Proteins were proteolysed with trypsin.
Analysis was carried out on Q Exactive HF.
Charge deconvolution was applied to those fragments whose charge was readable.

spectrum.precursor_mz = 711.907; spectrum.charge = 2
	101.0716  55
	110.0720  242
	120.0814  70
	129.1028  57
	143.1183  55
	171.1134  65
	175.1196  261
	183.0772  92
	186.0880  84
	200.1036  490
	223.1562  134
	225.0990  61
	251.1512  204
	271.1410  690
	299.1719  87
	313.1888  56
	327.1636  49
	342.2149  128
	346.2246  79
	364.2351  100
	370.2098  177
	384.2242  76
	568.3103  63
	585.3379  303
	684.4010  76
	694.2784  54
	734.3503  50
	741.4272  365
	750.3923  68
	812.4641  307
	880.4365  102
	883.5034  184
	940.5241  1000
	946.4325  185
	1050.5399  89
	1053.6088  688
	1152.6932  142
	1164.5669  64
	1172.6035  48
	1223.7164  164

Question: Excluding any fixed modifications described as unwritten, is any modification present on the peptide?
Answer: No, none.

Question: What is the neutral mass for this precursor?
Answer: A neutral mass of 1421.799 Da follows from (m/z − 1.00728) × 2.

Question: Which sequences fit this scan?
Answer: AQAVLGAAGVPVVDR (prob. 99%)

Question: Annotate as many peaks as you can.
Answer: [(175.1196, "y1"), (585.3379, "y5"), (684.4010, "y6"), (741.4272, "y7"), (812.4641, "y8"), (883.5034, "y9"), (940.5241, "y10"), (1053.6088, "y11"), (1223.7164, "y13"), (200.1036, "b2"), (271.1410, "b3"), (370.2098, "b4"), (568.3103, "y5-NH3"), (183.0772, "b2-NH3"), (342.2149, "a4"), (143.1183, "internal AV-CO"), (171.1134, "internal AV"), (299.1719, "internal QAV"), (313.1888, "internal LGAA"), (101.0716, "imm. Q")]

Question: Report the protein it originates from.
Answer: D-alanine--D-alanine ligase (ddlB, A0ABY3ZB81), residues 140 to 154.

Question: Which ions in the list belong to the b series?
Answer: b2, b3 and b4.

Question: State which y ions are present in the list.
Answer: y1, y5, y6, y7, y8, y9, y10, y11 and y13.

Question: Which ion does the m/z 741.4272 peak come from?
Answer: The ion y7 gives the peak at m/z 741.4272; it corresponds to the last 7 residues (GVPVVDR), charge 1+.